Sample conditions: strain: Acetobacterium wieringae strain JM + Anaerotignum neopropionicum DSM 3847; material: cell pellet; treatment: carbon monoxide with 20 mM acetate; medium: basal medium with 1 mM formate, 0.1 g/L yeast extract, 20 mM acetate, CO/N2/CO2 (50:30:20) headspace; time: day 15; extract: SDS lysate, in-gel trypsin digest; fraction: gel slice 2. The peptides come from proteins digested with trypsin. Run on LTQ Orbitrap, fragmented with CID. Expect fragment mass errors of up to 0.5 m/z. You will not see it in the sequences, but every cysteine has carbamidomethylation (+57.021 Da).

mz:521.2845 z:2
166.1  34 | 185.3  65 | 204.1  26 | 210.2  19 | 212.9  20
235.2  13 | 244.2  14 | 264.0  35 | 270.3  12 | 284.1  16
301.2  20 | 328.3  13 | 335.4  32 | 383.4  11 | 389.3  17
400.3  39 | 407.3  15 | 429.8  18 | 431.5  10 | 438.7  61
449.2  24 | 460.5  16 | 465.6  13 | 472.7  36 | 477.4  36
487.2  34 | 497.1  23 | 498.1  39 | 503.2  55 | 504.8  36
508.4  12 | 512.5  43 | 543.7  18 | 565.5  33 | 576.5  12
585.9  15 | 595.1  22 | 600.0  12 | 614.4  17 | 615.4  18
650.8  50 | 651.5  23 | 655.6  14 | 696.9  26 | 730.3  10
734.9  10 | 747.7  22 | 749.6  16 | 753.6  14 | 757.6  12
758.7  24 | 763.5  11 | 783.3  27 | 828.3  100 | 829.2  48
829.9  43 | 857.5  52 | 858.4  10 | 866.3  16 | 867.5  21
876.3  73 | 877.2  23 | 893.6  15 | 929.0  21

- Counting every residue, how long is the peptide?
  The peptide is 9 residues long.

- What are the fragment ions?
  166.1 [y1]; 565.5 [y5]; 857.5 [y7]; 185.3 [b2]; 477.4 [b4]; 576.5 [b5]; 512.5 [p-H2O++]; 858.4 [y7 13C]

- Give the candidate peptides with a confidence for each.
  LAEYVATKF [95%]